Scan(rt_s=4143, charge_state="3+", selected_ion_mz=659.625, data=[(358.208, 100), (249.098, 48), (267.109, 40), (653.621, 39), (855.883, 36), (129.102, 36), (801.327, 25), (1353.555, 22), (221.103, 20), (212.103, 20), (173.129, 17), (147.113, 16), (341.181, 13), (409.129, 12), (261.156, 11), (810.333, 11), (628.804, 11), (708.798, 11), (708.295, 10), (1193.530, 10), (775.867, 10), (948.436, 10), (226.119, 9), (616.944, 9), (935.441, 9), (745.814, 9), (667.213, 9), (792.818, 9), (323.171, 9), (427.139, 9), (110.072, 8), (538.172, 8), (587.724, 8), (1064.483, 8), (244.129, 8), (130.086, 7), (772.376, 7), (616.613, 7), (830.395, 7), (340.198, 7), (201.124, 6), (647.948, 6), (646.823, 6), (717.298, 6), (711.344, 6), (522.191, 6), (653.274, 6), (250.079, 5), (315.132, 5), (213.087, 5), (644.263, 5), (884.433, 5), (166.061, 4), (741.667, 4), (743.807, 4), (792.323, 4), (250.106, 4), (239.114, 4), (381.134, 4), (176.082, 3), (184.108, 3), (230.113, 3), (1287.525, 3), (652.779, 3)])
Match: EHC[+57.0215]EEYGRMLQADPNK, confident, 99%
Modified residues: carbamidomethylation on C3
Formula: C81H125N25O29S2
Monoisotopic mass: 1975.8516 Da
Explained intensity: 73%
Bonds covered: 10 of 15
From protein: RNA-splicing ligase RtcB homolog (RTCB, Q9Y3I0)
Residues: 191-206
Explained peaks: H immonium 110.072, y1-H2O 129.102, y1-NH3 130.086, y1 147.113, int PN-CO 184.108, int PN 212.103, int DP 213.087, a2 239.114, y2-NH3 244.129, b2-H2O 249.098, y2 261.156, b2 267.109, int QAD 315.132, y3-H2O 340.198, y3-NH3 341.181, y3 358.208, b3-H2O 409.129, b3 427.139, b4-H2O 538.172, b9-H2O 2+ 587.724, y15 3+ 616.613, y15 3+ 13C 616.944, b10-H2O 2+ 644.263, y11 2+ 646.823, b10 2+ 653.274, prec-H2O 3+ 653.621, b5-H2O 667.213, b11-H2O 2+ 708.295, b11-H2O 2+ 13C 708.798, y12 2+ 711.344, b11 2+ 717.298, b12-H2O 2+ 743.807, y13 2+ 775.867, b13-H2O 2+ 801.327, b13 2+ 810.333, y14 2+ 855.883, b10-H2O 1287.525

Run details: Origin (species): Homo sapiens. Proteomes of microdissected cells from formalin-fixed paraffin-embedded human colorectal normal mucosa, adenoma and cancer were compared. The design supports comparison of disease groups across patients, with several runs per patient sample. Sample details: material: colorectal tissue, microdissected cells (FFPE); clinical group: adenoma. Digested with trypsin. Frag. method: HCD.